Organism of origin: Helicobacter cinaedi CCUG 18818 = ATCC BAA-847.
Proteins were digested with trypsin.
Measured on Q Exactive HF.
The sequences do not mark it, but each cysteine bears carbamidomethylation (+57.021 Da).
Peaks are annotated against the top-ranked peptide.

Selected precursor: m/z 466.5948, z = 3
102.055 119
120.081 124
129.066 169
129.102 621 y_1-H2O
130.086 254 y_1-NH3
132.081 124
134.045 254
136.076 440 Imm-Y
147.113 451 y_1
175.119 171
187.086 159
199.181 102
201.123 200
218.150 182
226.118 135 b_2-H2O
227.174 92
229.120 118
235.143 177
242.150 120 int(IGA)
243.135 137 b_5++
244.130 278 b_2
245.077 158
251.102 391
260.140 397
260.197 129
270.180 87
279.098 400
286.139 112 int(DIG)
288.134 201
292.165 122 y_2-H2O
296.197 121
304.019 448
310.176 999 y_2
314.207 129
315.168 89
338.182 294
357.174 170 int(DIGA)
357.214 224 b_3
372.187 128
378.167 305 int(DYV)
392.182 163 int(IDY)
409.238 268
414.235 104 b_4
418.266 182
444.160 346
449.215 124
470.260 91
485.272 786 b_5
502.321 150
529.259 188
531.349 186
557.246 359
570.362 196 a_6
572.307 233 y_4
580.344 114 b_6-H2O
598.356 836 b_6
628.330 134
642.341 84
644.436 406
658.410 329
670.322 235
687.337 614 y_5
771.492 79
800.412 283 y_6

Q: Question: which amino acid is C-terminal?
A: Lysine (K)

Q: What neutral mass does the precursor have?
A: 1396.763 Da; that is (m/z − 1.00728) times 3.

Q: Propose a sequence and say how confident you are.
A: KDIGALIDYVYK
Conf.: high
Not ruled out: none close
Further peaks fit a co-eluting peptide: VKEGDVLGVLELK/3 at m/z 466.95, with y_2 260.197, y_4 502.321, b_5 529.259, b_6 628.330, y_6 658.410, y_7 771.492